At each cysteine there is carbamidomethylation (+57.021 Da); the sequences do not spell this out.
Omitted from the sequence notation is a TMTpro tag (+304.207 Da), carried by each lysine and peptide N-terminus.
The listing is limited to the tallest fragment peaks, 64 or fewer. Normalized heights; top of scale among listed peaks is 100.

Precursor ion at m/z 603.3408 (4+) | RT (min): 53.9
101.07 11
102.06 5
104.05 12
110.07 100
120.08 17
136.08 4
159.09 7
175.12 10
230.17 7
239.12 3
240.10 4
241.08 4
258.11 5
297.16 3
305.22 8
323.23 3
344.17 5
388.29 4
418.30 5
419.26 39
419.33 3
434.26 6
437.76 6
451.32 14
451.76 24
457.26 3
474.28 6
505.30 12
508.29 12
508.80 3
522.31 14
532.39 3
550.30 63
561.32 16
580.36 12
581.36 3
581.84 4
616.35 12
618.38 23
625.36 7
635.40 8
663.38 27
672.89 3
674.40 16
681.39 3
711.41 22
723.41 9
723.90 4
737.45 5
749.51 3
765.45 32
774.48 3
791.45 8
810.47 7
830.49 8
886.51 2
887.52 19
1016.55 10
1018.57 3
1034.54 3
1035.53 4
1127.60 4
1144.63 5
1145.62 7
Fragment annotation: 451.32: y1, 580.36: y2, 711.41: y3, 810.47: y4, 434.26: b1, 505.30: b2, 618.38: b3, 765.45: b4, 451.76: b5²⁺, 508.29: b6²⁺, 581.84: b7²⁺, 625.36: b8²⁺, 616.35: b8-H2O²⁺, 672.89: b9-H2O²⁺, 723.41: b10-H2O²⁺, 737.45: a4, 239.12: internal-TH, 102.06: immonium E, 104.05: immonium M, 110.07: immonium H, 120.08: immonium F, 305.22: whole tag
Sequence: EALFHLFSLTHVMEK
Chance of being right: 0.90
Theoretical neutral mass: 2409.3376 Da
Error: -1.4 ppm
Intensity explained: 49%
Protein: Protein zyg-11 homolog B (Zyg11b, Q3UFS0)
Protein's organism: Mus musculus

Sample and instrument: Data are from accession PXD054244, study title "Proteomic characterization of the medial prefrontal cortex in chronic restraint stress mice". The biological source of the sample is Mus musculus. Recorded for this sample: material: medial prefrontal cortex. Digestion of the proteins employed trypsin. These spectra were measured on Orbitrap Fusion Lumos.